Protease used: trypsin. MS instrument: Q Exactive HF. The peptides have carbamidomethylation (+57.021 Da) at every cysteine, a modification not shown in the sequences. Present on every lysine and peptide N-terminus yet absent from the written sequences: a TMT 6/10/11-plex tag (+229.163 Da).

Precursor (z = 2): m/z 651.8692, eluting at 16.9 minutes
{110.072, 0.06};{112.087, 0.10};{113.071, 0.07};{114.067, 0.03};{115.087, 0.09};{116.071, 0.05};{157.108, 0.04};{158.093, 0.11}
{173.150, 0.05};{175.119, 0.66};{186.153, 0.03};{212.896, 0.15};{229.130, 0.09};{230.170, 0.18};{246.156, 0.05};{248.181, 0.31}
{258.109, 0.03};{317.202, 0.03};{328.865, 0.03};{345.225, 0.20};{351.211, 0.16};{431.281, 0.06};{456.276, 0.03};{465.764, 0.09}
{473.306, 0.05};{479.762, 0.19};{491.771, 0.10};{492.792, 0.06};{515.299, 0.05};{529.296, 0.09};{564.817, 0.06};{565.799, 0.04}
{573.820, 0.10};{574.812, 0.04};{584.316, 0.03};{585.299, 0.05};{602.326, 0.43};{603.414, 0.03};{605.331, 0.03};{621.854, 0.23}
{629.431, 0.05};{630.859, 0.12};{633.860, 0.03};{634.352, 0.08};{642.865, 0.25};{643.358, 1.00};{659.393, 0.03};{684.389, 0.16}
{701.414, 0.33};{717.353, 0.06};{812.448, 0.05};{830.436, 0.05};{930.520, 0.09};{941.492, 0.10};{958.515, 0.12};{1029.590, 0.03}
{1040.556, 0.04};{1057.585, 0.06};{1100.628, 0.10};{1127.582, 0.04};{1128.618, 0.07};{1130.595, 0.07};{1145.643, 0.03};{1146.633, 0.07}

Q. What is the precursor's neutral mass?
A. A neutral mass of 1301.724 Da follows from (m/z − 1.00728) × 2.

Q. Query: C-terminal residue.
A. That is arginine (R).

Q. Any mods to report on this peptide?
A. No, none to report.

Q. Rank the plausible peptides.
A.
1. SRLDQEVAR: confident, 99%

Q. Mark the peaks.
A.
175.119: y1
246.156: y2
345.225: y3
602.326: y5
717.353: y6
830.436: y7
317.202: b1
473.306: b2
701.414: b4
351.211: b4²⁺
958.515: b6
479.762: b6²⁺
1057.585: b7
529.296: b7²⁺
1128.618: b8
564.817: b8²⁺
157.108: y1-H2O
158.093: y1-NH3
229.130: y2-NH3
584.316: y5-H2O
585.299: y5-NH3
456.276: b2-NH3
684.389: b4-NH3
812.448: b5-NH3
941.492: b6-NH3
1040.556: b7-NH3
930.520: a6
1029.590: a7
1100.628: a8
642.865: precursor-H2O²⁺
643.358: precursor-NH3²⁺
258.109: int(QE)
112.087: immonium R-NH3
230.170: cleaved tag

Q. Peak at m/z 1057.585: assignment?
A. Peak at m/z 1057.585, assigned b7: the first 7 residues (SRLDQEV), charge 1+.

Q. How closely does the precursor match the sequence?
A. Theoretical m/z = 651.8700, thus error = -1.2 ppm.

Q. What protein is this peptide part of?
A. Phycobilisome rod linker polypeptide (Synpcc7942_1049, Q31PE0), residues 187 to 195 (other genes whose proteins hold it: 1).

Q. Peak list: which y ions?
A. y1, y2, y3, y5, y6 and y7.